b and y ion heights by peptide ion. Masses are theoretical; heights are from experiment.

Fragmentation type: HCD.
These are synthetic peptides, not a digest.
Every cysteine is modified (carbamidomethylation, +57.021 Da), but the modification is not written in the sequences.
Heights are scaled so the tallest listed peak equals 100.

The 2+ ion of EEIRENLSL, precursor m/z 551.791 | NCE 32
peak_mz 132.102; RelativeIntensity 61; assignment y(1) | peak_mz 219.134; RelativeIntensity 81; assignment y(2) | peak_mz 259.092; RelativeIntensity 17; assignment b(2)
peak_mz 386.185; RelativeIntensity 8; assignment b(6)++ | peak_mz 528.278; RelativeIntensity 8; assignment b(4) | peak_mz 657.320; RelativeIntensity 3; assignment b(5)
peak_mz 731.405; RelativeIntensity 14; assignment y(6) | peak_mz 771.363; RelativeIntensity 100; assignment b(6) | peak_mz 844.489; RelativeIntensity 20; assignment y(7)
peak_mz 884.447; RelativeIntensity 71; assignment b(7) | peak_mz 971.479; RelativeIntensity 37; assignment b(8) | peak_mz 973.531; RelativeIntensity 5; assignment y(8)

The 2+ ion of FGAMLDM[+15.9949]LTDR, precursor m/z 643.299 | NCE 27
peak_mz 175.119; RelativeIntensity 11; assignment y(1) | peak_mz 205.097; RelativeIntensity 49; assignment b(2) | peak_mz 276.134; RelativeIntensity 86; assignment b(3)
peak_mz 290.146; RelativeIntensity 10; assignment y(2) | peak_mz 391.194; RelativeIntensity 19; assignment y(3) | peak_mz 407.175; RelativeIntensity 18; assignment b(4)
peak_mz 440.216; RelativeIntensity 12; assignment y(7)++ | peak_mz 504.278; RelativeIntensity 12; assignment y(4) | peak_mz 505.736; RelativeIntensity 25; assignment y(8)++
peak_mz 520.259; RelativeIntensity 10; assignment b(5) | peak_mz 541.254; RelativeIntensity 14; assignment y(9)++ | peak_mz 569.765; RelativeIntensity 7; assignment y(10)++
peak_mz 635.286; RelativeIntensity 4; assignment b(6) | peak_mz 651.313; RelativeIntensity 22; assignment y(5) | peak_mz 766.340; RelativeIntensity 100; assignment y(6)
peak_mz 782.321; RelativeIntensity 4; assignment b(7) | peak_mz 879.424; RelativeIntensity 99; assignment y(7) | peak_mz 895.405; RelativeIntensity 3; assignment b(8)
peak_mz 1010.465; RelativeIntensity 48; assignment y(8) | peak_mz 1081.502; RelativeIntensity 17; assignment y(9) | peak_mz 1111.480; RelativeIntensity 2; assignment b(10)
peak_mz 1138.523; RelativeIntensity 28; assignment y(10)

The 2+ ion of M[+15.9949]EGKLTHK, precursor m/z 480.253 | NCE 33
peak_mz 147.113; RelativeIntensity 100; assignment y(1) | peak_mz 277.085; RelativeIntensity 29; assignment b(2) | peak_mz 284.172; RelativeIntensity 42; assignment y(2)
peak_mz 342.214; RelativeIntensity 22; assignment y(6)++ | peak_mz 385.219; RelativeIntensity 43; assignment y(3) | peak_mz 462.202; RelativeIntensity 9; assignment b(4)
peak_mz 498.303; RelativeIntensity 31; assignment y(4) | peak_mz 575.286; RelativeIntensity 10; assignment b(5) | peak_mz 626.398; RelativeIntensity 11; assignment y(5)
peak_mz 676.333; RelativeIntensity 18; assignment b(6) | peak_mz 683.420; RelativeIntensity 73; assignment y(6) | peak_mz 812.462; RelativeIntensity 19; assignment y(7)